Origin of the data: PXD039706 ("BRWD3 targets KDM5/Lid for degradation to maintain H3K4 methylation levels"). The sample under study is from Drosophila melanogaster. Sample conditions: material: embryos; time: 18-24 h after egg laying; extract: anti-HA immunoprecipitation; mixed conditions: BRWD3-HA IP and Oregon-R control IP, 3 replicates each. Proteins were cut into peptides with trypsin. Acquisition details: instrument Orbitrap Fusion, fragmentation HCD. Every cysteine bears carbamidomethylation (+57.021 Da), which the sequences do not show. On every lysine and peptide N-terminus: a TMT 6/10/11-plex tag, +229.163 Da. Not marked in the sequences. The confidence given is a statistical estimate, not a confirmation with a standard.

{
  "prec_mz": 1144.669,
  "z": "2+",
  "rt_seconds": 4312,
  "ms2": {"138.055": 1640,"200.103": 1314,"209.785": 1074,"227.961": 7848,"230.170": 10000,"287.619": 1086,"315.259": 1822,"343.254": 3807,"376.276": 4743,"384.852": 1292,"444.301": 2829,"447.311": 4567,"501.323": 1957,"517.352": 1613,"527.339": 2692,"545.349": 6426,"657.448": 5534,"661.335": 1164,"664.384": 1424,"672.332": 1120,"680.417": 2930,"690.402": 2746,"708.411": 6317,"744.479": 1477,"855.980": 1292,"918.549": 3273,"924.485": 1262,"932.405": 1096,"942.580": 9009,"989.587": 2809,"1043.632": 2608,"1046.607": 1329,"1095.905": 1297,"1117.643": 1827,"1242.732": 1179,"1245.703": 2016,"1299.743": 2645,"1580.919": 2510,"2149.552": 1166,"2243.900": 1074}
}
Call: LTTYPLAGAQTPTSPLAK, probability 0.99
Modified residues: only the fixed ones | Calculated monoisotopic mass: 2287.3193 Da | Backbone bonds with an ion: 14 of 17
Assigned peaks:
y1+	376.276
y2+	447.311
y4+	657.448
y5+	744.479
y7+	942.580
y8+	1043.632
y10+	1242.732
y11+	1299.743
y14+	1580.919
b1+	343.254
b2+	444.301
b3+	545.349
b4+	708.411
b6+	918.549
b7+	989.587
b8+	1046.607
b9+	1117.643
b10+	1245.703
b3-H2O+	527.339
b4-H2O+	690.402
a1+	315.259
a3+	517.352
a4+	680.417
internal AQ	200.103
cleaved tag	230.170